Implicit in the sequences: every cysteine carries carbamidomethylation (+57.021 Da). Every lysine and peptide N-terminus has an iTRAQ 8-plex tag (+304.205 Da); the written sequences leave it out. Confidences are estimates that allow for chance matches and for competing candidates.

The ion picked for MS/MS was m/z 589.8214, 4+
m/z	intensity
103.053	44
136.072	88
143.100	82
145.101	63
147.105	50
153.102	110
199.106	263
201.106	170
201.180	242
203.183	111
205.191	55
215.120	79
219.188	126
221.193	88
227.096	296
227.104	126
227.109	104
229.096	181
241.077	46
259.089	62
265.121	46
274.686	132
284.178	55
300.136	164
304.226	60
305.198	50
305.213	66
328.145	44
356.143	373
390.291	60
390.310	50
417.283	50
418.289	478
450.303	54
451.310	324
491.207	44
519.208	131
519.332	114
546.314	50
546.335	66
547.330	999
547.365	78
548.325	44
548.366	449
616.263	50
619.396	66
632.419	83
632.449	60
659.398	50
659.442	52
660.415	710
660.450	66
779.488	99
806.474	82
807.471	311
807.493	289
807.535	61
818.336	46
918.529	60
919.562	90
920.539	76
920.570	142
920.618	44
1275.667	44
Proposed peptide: LELFLPEEYPMAAPK
Match probability: 0.99
Other candidates: none
Elemental formula: C97[13C]14H174N22[15N]2O29S | Calculated mass: 2355.3010 Da | Precursor error: -18.8 ppm | Intensity explained: 56% | Cleavages seen: 9 of 14 | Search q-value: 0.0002
Labelled peaks: 136.072 (imm(Y)) | 229.096 (PM internal) | 241.077 (EE-H2O internal) | 259.089 (EE internal) | 274.686 (y2++) | 300.136 (PMA internal) | 356.143 (PEE internal) | 390.291 (a1) | 418.289 (b1) | 451.310 (y1) | 519.332 (a2) | 547.330 (b2) | 548.366 (y2) | 619.396 (y3) | 632.419 (a3) | 660.415 (b3) | 779.488 (a4) | 807.493 (b4) | 918.529 (y6) | 920.570 (b5)

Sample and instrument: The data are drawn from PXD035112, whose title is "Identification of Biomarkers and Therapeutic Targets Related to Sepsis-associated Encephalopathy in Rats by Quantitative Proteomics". This sample is of Rattus norvegicus origin. Sample conditions: strain: Sprague-Dawley; material: whole brain tissue; time: 24 h after surgery; mixed groups: cecal ligation and puncture sepsis and sham surgery. Digest: trypsin. Recorded on TripleTOF 5600.